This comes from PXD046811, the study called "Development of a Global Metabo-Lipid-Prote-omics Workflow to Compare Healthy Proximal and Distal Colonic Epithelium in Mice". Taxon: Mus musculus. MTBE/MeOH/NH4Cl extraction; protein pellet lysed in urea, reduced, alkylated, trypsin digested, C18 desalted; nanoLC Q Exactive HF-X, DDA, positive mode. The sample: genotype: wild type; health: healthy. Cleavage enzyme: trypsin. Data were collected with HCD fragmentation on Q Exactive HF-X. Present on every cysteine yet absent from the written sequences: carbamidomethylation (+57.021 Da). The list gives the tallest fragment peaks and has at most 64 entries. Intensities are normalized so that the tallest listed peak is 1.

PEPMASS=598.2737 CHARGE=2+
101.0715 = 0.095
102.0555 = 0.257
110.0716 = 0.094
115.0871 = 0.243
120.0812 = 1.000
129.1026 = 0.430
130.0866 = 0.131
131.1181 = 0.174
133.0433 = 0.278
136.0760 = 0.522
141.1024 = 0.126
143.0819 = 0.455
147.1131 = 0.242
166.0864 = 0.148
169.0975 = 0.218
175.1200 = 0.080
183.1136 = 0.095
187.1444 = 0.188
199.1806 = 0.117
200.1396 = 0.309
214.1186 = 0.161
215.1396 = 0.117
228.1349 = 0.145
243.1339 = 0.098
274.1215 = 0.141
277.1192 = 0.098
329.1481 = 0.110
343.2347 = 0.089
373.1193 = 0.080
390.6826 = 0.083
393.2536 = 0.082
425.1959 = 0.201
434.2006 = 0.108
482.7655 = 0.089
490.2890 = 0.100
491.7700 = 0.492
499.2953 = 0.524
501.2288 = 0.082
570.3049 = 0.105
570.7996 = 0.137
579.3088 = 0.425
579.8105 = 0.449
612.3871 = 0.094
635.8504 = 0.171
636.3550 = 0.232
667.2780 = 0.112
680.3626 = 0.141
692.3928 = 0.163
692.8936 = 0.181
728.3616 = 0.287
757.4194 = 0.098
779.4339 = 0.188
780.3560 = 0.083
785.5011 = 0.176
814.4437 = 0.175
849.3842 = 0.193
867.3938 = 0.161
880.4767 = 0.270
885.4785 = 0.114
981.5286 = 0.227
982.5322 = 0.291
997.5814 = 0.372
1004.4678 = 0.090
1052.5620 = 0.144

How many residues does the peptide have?
Residues: 9.

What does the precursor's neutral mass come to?
(m/z − 1.00728) × 2 = 1194.533 Da.

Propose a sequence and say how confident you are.
ERHDELSYF (very strong, 98%)

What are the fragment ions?
166.09 [y1 +F]; 329.15 [y2 +Y]; 667.28 [b5]; 780.36 [b6 +L]; 390.68 [b6++]; 867.39 [b7 +S]; 434.20 [b7++]; 849.38 [b7-H2O]; 425.20 [b7-H2O++]; 102.06 [a1]; 110.07 [imm(H)]; 120.08 [imm(F)]; 136.08 [imm(Y)]
Looks chimeric with: NLKQEDFELLCPDGTRKPVK [z=4] - 147.11 [y1]; 228.13 [b2]; 343.23 [y3]; 785.50 [y7]; 997.58 [y9]; 1004.47 [b8]